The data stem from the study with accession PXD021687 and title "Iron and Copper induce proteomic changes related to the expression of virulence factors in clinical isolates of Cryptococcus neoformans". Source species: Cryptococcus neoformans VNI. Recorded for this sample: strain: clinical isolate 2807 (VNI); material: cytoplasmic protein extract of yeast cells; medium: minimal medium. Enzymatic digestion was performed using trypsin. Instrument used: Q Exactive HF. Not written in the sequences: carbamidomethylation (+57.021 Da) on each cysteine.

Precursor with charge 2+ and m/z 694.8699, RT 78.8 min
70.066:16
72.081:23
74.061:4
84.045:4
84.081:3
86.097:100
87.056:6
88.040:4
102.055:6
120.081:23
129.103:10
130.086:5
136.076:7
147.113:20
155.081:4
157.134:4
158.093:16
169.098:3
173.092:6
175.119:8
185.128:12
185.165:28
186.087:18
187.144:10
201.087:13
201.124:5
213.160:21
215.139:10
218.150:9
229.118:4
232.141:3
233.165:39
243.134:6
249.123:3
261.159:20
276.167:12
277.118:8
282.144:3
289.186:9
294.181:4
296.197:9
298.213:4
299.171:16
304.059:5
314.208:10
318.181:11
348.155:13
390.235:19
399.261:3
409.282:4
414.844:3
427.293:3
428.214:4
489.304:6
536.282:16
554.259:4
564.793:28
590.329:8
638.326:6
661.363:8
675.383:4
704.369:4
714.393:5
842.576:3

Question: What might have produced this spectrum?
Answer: IFGPGNQWVTAAK
Certainty: 99%

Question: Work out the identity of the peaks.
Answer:
| m/z | ion |
|---|---|
| 86.097 | immonium L/I |
| 233.165 | a2 |
| 564.793 | y11^2+ |
| 72.081 | immonium V |
| 120.081 | immonium F |
| 261.159 | b2 |
| 147.113 | y1 |
| 390.235 | y4 |
| 536.282 | y10^2+ |
| 70.066 | immonium P |
| 318.181 | b3 |
| 129.103 | y1-H2O |
| 289.186 | y3 |
| 218.150 | y2 |
| 638.326 | y12^2+ |
| 489.304 | y5 |
| 173.092 | TA internal |
| 87.056 | immonium N |
| 201.124 | y2-NH3 |
| 130.086 | y1-NH3 |
| 675.383 | y6 |
| 155.081 | GP internal |
| 84.045 | immonium Q-NH3 |
| 74.061 | immonium T |
| 84.081 | immonium K-NH3 |
Another precursor seems to contribute: IVTIMQNPAQFK, charge 2, m/z 695.38; its peaks: b2 213.160, y2 294.181, b3 314.208, b4 427.293, y5 590.329, y6 704.369